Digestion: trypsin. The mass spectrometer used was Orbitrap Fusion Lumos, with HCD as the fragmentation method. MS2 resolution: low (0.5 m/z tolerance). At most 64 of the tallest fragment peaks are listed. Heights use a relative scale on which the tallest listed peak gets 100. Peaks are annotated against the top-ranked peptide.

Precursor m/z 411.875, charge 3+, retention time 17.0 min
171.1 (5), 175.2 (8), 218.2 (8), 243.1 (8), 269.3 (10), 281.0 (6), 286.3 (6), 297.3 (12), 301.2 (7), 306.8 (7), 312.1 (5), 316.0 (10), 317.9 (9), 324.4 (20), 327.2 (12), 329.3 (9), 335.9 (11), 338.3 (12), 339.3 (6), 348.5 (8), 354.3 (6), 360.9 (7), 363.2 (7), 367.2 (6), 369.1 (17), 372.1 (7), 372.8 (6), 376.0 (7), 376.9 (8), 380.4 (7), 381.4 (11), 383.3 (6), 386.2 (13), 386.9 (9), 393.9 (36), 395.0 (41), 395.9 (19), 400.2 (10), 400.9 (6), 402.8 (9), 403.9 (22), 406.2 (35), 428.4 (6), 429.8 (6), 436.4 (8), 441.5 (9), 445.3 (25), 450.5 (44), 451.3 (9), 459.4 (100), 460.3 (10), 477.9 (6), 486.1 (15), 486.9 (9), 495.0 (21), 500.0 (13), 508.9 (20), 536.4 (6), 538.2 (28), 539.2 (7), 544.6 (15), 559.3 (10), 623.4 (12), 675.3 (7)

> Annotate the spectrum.
218.2 y2
445.3 y4
559.3 y5
369.1 y9+++
286.3 b2
538.2 b4
675.3 b5
338.3 b5++
459.4 b7++
508.9 b8++
329.3 b5-H2O++
450.5 b7-H2O++
395.0 b6++ or a3
539.2 b4 iso1

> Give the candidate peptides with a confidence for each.
ERHDHNQVAK (99%)

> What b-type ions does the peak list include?
b2, b4, b5, b7 and b8.

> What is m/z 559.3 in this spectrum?
At m/z 559.3 the ion is y5, which denotes the last 5 residues (NQVAK), charge 1+.

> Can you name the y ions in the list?
y2, y4, y5 and y9.

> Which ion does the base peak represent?
The m/z 459.4 peak is b7++, meaning the first 7 residues (ERHDHNQ), charge 2+.